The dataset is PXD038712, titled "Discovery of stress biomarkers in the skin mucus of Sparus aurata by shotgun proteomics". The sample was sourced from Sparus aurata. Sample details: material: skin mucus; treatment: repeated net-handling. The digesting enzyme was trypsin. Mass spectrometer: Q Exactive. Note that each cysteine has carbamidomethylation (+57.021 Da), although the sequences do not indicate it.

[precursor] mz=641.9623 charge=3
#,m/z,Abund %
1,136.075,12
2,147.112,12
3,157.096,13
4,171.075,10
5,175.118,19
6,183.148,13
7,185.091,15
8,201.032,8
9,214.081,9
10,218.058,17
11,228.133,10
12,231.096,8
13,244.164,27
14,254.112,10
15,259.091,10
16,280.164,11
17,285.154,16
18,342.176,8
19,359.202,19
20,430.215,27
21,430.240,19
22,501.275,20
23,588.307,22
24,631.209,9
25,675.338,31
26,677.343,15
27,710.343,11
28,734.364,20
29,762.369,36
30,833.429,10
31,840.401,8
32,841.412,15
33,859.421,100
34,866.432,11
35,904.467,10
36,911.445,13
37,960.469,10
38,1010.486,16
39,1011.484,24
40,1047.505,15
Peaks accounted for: 175.118 is y1, 359.202 is y3, 430.240 is y4, 501.275 is y5, 588.307 is y6, 675.338 is y7, 762.369 is y8, 859.421 is y9, 430.215 is y9++, 960.469 is y10, 1047.505 is y11, 218.058 is b2, 342.176 is y3-NH3, 841.412 is y9-H2O, 157.096 is int(SP-CO), 185.091 is int(SP)
Interpretation: GCSTSSSPLSTPSSSAAPSR (very strong)
Chemical formula: C75H126N24O33S | Precursor mass error: +0.6 ppm | Intensity explained: 56% | Protein match: Coronin (CORO7, A0A671Y994) | Position in protein: 423-442 | Measured neutral mass: 1922.865 Da